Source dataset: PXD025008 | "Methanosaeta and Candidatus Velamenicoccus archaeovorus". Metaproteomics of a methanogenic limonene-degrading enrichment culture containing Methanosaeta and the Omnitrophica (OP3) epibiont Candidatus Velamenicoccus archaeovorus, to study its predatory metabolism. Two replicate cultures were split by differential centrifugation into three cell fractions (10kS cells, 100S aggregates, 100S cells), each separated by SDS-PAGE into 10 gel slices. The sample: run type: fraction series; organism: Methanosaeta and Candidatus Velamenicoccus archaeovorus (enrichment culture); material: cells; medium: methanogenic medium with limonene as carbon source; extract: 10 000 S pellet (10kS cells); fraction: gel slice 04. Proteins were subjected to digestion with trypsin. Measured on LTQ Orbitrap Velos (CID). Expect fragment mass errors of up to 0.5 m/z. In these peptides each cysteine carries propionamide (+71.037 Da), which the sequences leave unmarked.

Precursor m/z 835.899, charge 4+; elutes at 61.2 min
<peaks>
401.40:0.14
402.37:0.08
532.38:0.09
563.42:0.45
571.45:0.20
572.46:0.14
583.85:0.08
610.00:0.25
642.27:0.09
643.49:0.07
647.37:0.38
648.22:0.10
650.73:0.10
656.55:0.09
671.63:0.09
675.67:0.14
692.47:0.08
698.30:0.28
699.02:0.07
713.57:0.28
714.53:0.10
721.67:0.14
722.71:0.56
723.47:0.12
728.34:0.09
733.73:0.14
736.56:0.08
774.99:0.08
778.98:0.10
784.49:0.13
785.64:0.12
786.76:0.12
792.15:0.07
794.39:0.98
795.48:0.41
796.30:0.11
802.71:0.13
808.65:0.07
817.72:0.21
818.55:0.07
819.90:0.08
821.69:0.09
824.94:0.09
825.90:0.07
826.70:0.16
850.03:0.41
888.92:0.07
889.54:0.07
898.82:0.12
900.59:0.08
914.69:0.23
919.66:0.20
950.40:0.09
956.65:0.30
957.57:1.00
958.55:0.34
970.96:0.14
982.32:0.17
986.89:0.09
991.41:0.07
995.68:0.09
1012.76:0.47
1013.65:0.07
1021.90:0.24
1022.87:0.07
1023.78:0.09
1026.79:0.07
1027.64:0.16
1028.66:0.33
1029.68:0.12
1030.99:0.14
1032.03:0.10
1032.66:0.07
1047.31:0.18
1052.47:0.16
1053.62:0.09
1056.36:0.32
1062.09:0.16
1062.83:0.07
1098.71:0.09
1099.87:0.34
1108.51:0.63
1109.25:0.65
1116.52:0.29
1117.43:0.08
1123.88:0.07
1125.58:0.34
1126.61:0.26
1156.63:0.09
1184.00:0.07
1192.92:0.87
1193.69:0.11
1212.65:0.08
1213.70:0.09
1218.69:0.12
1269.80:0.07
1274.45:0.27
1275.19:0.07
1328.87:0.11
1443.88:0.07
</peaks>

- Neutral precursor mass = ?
  (m/z − 1.00728) × 4 = 3339.567 Da.

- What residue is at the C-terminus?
  That is arginine (R).

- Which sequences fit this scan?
  IKQDAEAYLGEPVNEAVITCPAYFDDNQR (confident)

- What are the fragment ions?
  532.38 is y4; 563.42 is y9^2; 610.00 is b11^2; 647.37 is y5; 648.22 is y5 isotope; 794.39 is y6; 795.48 is y6 isotope; 914.69 is b17^2; 919.66 is b8; 957.57 is y7; 958.55 is y7 isotope; 1021.90 is b19^2; 1028.66 is y8; 1029.68 is y8 isotope; 1032.66 is b9; 1062.09 is y18^2; 1099.87 is b20-H2O^2; 1108.51 is b20^2 or y9-NH3; 1125.58 is y9; 1192.92 is b22^2; 1218.69 is b11; 1274.45 is b23^2; 1328.87 is y23^2

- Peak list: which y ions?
  y4, y5, y6, y7, y8, y9, y18 and y23.

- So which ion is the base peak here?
  Peak m/z 957.57 -> y7: the last 7 residues (YFDDNQR), charge 1+.

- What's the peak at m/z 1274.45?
  The ion b23^2 gives the peak at m/z 1274.45; it corresponds to the first 23 residues (IKQDAEAYLGEPVNEAVITCPAY), charge 2+.